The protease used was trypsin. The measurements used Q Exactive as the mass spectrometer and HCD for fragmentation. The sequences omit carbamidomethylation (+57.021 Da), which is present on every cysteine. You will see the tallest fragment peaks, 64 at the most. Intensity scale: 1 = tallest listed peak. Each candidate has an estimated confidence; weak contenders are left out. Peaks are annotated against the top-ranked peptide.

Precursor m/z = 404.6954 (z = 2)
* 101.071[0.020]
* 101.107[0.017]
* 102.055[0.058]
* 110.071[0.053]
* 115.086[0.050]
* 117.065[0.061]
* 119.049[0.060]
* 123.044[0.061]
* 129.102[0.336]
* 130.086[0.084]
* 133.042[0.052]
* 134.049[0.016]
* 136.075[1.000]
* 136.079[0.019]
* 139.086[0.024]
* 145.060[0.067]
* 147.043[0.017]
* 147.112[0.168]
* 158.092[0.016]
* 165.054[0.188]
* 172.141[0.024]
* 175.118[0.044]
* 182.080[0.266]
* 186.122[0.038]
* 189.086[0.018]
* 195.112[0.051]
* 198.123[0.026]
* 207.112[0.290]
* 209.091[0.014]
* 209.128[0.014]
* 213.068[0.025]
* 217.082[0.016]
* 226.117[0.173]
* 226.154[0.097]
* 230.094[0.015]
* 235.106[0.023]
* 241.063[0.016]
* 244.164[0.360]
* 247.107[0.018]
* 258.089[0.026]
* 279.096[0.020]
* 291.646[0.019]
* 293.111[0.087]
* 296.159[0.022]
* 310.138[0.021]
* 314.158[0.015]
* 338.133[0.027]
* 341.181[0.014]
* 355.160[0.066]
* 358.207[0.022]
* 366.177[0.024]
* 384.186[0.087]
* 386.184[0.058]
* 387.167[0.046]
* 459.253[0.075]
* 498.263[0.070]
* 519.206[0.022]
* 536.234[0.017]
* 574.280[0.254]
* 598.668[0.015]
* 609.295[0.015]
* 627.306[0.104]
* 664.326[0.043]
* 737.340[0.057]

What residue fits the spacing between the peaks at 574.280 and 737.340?
Taking the difference yields 163.060, in agreement with tyrosine (Y), residue mass 163.063.

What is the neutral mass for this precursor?
With 1.00728 as the proton mass, (m/z − 1.00728) × 2 = 807.376 Da.

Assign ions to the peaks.
147.112 is y1 +K, 244.164 is y2 +P, 358.207 is y3 +N, 459.253 is y4 +T, 574.280 is y5 +D, 737.340 is y6 +Y, 235.106 is b2 +AY, 129.102 is y1-18, 130.086 is y1-17, 226.154 is y2-18, 341.181 is y3-17, 207.112 is a2, 189.086 is internal DT-28, 217.082 is internal DT, 279.096 is internal YD, 101.107 is immonium K, 136.075 is immonium Y

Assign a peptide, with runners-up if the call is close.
{"AYDTNPK": 0.99}

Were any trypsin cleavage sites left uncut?
Missed sites: 0.